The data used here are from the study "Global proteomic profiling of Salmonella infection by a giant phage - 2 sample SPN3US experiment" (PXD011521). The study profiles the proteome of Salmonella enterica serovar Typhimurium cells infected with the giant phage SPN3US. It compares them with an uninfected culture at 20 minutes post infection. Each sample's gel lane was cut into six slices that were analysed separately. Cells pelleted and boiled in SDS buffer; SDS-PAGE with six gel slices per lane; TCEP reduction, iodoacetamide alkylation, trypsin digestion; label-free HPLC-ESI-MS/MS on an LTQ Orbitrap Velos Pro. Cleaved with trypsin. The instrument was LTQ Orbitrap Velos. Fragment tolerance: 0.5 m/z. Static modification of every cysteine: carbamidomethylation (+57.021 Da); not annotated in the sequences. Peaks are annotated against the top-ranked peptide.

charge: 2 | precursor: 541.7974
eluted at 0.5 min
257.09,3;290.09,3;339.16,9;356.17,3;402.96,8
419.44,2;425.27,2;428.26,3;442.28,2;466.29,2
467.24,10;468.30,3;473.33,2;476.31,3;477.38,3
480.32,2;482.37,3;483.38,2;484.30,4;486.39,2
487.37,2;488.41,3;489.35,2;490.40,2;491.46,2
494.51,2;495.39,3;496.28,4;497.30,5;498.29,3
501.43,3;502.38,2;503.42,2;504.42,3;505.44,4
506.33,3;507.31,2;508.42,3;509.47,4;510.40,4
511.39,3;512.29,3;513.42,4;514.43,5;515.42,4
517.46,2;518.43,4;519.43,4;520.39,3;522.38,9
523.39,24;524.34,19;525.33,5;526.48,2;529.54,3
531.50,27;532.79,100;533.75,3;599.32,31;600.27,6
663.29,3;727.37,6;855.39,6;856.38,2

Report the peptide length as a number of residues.
The peptide is 9 residues long.

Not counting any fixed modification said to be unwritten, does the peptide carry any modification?
The answer is no.

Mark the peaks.
290.09	y2 +DR
599.32	y5 +PVL
727.37	y6 +Q
855.39	y7 +Q
356.17	b3 +QVQ
339.16	b3-NH3
466.29	b4-H2O
467.24	b4-NH3
663.29	b6-NH3
532.79	precursor-H2O 2+
468.30	b4-NH3 isotope
600.27	y5 isotope
856.38	y7 isotope

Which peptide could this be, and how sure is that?
QVQQPVLDR [confident]

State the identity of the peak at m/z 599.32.
You are looking at y5 at m/z 599.32, which corresponds to the last 5 residues (PVLDR), charge 1+.